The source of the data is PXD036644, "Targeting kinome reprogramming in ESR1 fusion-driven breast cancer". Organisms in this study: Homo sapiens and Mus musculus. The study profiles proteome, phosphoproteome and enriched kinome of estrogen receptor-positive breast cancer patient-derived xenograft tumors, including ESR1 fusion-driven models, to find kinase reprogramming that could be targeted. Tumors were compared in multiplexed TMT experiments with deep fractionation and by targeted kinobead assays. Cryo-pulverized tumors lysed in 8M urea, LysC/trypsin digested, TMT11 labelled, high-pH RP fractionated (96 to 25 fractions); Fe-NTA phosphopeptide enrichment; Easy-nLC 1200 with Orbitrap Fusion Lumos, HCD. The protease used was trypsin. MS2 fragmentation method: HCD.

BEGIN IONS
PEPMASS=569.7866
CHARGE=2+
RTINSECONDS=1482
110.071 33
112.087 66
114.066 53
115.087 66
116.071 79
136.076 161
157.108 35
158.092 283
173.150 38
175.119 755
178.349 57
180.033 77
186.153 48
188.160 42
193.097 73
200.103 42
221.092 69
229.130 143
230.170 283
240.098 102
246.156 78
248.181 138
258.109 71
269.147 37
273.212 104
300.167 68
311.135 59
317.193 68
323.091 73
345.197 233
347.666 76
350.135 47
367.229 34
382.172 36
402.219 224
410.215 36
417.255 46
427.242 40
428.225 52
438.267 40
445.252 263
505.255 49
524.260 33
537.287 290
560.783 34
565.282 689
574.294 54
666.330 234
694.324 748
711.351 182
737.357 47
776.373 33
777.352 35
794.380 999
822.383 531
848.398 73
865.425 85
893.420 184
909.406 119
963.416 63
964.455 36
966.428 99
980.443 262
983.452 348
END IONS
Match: [TMT6plex]-DGYEQAAR, probability 99%
Modified residues: a TMT 6/10/11-plex tag on the N-terminus; Formula: C45[13C]4H76N13[15N]O17; Error: -2.7 ppm; Explained intensity: 75%; Bond coverage: 7 of 7; Precursor neutral mass: 1137.559 Da
Annotation: 794.380 [y7]; 175.119 [y1]; 694.324 [b4]; 565.282 [b3]; 822.383 [b5]; 537.287 [a3]; 158.092 [y1-NH3]; 230.170 [intact tag]; 445.252 [y4]; 666.330 [a4]; 345.197 [b1]; 402.219 [b2]; 893.420 [b6]; 136.076 [imm. Y]; 229.130 [y2-NH3]; 240.098 [EQ-H2O internal]; 865.425 [a6]; 246.156 [y2]; 193.097 [GY-CO internal]; 258.109 [EQ internal]; 221.092 [GY internal]; 317.193 [y3]; 300.167 [y3-NH3]; 112.087 [imm. R-NH3]; 574.294 [y5]; 428.225 [y4-NH3]; 737.357 [y6]; 350.135 [GYE internal]; 200.103 [QA internal]; 427.242 [y4-H2O]; 964.455 [b7]; 777.352 [y7-NH3]; 157.108 [y1-H2O]; 560.783 [precursor-H2O++]; 776.373 [y7-H2O]